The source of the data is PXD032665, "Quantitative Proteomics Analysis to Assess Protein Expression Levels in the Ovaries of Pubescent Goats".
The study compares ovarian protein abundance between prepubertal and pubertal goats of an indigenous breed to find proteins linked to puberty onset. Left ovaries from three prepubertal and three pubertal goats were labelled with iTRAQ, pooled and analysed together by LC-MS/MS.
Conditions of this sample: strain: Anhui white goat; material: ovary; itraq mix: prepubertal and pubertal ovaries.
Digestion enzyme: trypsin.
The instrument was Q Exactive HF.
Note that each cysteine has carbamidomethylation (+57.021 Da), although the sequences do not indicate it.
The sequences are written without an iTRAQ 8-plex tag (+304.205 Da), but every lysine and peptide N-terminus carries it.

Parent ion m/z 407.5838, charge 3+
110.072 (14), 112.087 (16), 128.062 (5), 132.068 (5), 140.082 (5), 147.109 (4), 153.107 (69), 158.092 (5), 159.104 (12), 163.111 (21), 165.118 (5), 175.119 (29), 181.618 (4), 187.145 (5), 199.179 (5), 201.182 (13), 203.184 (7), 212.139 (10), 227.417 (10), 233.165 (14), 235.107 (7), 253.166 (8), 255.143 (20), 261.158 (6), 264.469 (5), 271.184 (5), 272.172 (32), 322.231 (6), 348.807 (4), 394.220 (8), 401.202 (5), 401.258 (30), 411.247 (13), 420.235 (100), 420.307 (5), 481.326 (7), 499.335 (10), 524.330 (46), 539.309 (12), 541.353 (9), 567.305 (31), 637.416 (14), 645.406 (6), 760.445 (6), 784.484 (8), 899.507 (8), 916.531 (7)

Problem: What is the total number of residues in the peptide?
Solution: Length: 7 residues.

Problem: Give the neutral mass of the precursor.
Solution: 1219.730 Da; that is (m/z − 1.00728) times 3.

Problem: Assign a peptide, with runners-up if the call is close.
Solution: DFLLRPR (98%)

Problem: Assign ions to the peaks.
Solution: 112.087 Imm-R-NH3, 158.092 y1-NH3, 175.119 y1, 233.165 int(FL-CO), 255.143 y2-NH3, 261.158 int(FL), 271.184 y4^2, 272.172 y2, 401.258 y6^2, 411.247 y3-NH3, 420.235 b1, 524.330 y4-NH3, 539.309 a2, 541.353 y4, 567.305 b2, 637.416 y5-NH3, 784.484 y6-NH3

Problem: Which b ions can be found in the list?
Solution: b1 and b2.